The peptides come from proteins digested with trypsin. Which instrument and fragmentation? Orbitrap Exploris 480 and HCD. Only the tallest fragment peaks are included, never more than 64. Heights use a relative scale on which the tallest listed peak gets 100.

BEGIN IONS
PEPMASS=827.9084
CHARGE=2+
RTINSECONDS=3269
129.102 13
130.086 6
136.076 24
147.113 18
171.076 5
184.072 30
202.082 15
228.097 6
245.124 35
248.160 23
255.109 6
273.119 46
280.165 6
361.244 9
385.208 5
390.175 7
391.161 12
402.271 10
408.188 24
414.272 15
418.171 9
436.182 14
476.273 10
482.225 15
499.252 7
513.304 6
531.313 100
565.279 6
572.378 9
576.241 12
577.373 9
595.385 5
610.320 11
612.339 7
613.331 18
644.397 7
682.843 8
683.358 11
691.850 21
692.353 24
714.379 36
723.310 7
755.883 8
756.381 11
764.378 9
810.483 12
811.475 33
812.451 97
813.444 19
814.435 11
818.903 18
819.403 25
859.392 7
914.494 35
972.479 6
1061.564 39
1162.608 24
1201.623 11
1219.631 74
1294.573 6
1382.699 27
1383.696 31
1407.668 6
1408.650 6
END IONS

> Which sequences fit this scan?
* GSGAYGTFTVTHDITK [firm]

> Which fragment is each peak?
147.113 y1+
248.160 y2+
361.244 y3+
476.273 y4+
613.331 y5+
714.379 y6+
813.444 y7+
914.494 y8+
1061.564 y9+
1162.608 y10+
1219.631 y11+
610.320 y11++
1382.699 y12+
691.850 y12++
755.883 y14++
202.082 b3+
273.119 b4+
436.182 b5+
1294.573 b13+
129.102 y1-H2O+
130.086 y1-NH3+
1201.623 y11-H2O+
682.843 y12-H2O++
184.072 b3-H2O+
255.109 b4-H2O+
418.171 b5-H2O+
576.241 b7-H2O+
723.310 b8-H2O+
245.124 a4+
408.188 a5+
818.903 prec-H2O++
136.076 immonium Y
692.353 y12++ isotope
756.381 y14++ isotope
819.403 prec-H2O++ isotope
1383.696 y12+ isotope

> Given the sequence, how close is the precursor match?
The expected m/z is 827.9072, making the error +1.4 ppm.

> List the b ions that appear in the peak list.
b3, b4, b5 and b13.

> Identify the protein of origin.
Catalase (katA, A0A174JKN3, Bacteroides thetaiotaomicron), residues 65 to 80; number of other genes with the same peptide: 10.